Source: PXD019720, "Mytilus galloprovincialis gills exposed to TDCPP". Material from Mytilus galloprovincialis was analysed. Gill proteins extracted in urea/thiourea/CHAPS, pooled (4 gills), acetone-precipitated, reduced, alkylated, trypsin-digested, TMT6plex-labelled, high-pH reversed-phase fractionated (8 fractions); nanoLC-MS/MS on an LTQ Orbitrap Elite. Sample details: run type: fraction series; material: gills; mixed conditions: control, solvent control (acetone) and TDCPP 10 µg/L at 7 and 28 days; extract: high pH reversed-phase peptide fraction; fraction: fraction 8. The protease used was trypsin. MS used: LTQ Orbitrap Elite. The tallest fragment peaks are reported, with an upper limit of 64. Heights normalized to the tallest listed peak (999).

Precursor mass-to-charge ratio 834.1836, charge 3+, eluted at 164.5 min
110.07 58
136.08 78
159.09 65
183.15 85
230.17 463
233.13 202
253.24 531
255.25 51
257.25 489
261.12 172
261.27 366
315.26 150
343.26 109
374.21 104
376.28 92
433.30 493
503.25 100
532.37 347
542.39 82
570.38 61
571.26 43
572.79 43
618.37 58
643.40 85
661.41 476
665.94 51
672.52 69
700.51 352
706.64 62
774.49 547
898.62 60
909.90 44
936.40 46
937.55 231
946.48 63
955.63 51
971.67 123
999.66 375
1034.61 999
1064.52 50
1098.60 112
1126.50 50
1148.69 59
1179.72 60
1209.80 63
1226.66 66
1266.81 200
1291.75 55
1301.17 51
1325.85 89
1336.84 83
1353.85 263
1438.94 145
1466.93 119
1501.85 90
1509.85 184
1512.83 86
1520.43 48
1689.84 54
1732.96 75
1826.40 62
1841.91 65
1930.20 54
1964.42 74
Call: (+229.16)-IK(+229.16)PTTPLGSLPYLEVGK(+229.16)
Reliability: confident, 99%
Modified residues: a TMT 6/10/11-plex tag on the N-terminus, a TMT 6/10/11-plex tag on K2 and a TMT 6/10/11-plex tag on K17; Formula: C109[13C]12H201N22[15N]3O30; Theoretical neutral mass: 2499.5285 Da; Precursor mass error: +0.2 ppm; Share of listed intensity explained: 64%; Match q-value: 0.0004; Source protein: Prostaglandin-H2 D-isomerase / glutathione transferase (MGAL_10B073518, A0A8B6DIX4); Observed mass: 2499.529 Da; Order not fixed by the main ion series: P3-T4, P6-L7
Fragment annotation:
110.07 58 unknown
136.08 78 immonium Y
159.09 65 unknown
183.15 85 unknown
230.17 463 cleaved tag
233.13 202 PY-CO internal
253.24 531 unknown
255.25 51 unknown
257.25 489 unknown
261.12 172 PY internal
261.27 366 unknown
315.26 150 a1
343.26 109 b1
374.21 104 LPY internal
376.28 92 y1
433.30 493 y2
503.25 100 PYLE internal
532.37 347 y3
542.39 82 unknown
570.38 61 unknown
571.26 43 unknown
572.79 43 unknown
618.37 58 unknown
643.40 85 y4-H2O
661.41 476 y4
665.94 51 unknown
672.52 69 a2
700.51 352 b2
706.64 62 unknown
774.49 547 y5
898.62 60 b4
909.90 44 unknown
936.40 46 unknown
937.55 231 y6
946.48 63 unknown
955.63 51 unknown
971.67 123 a5
999.66 375 b5
1034.61 999 y7
1064.52 50 unknown
1098.60 112 unknown
1126.50 50 unknown
1148.69 59 unknown
1179.72 60 unknown
1209.80 63 b7
1226.66 66 unknown
1266.81 200 b8
1291.75 55 y10
1301.17 51 unknown
1325.85 89 unknown
1336.84 83 unknown
1353.85 263 b9
1438.94 145 a10
1466.93 119 b10
1501.85 90 unknown
1509.85 184 unknown
1512.83 86 unknown
1520.43 48 unknown
1689.84 54 unknown
1732.96 75 unknown
1826.40 62 unknown
1841.91 65 unknown
1930.20 54 unknown
1964.42 74 unknown